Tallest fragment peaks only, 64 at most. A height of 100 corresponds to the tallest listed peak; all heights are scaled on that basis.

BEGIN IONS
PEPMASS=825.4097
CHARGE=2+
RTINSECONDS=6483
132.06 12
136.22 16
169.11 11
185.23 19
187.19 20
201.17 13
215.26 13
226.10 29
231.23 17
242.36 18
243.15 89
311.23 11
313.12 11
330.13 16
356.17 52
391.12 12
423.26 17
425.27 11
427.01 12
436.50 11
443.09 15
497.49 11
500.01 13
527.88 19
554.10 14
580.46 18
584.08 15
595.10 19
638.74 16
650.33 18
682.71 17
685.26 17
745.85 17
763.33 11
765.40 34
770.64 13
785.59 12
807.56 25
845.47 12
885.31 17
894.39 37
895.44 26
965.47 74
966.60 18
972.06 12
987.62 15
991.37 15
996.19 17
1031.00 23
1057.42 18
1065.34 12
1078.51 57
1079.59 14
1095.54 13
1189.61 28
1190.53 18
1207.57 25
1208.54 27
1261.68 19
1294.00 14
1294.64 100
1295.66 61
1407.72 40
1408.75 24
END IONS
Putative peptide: NQISEIAEDAFSGLR
ID confidence: confident
Not ruled out: n/a
Formula: C70H112N20O26
Calculated monoisotopic mass: 1648.8057 Da
Precursor error: -0.5 ppm
Explained intensity: 55%
Bonds covered: 8 of 14
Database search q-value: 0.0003
Source protein: Slit homolog 3 protein isoform X1 (slit3, A0AC58H752)
Precursor neutral mass: 1648.805 Da
Order not fixed by the main ion series: N1-Q2, A10-R15
Peak annotations:
- b2-NH3, 226.10
- b2, 243.15
- b3, 356.17
- b4-H2O, 425.27
- b4, 443.09
- y6, 650.33
- b6, 685.26
- y7, 765.40
- b8, 885.31
- y8, 894.39
- y8 13C, 895.44
- y9, 965.47
- y9 13C, 966.60
- y10, 1078.51
- y10 13C, 1079.59
- y11-H2O, 1189.61
- y11-H2O 13C, 1190.53
- y11, 1207.57
- y12, 1294.64
- y12 13C, 1295.66
- y13, 1407.72
- y13 13C, 1408.75

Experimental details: Organism: Danio rerio. Recorded for this sample: material: extracellular vesicles. The peptides come from proteins digested with trypsin. Spectra were acquired by HCD fragmentation; the instrument was LTQ Orbitrap. Fragments were measured at unit resolution, so match them within 0.5 m/z.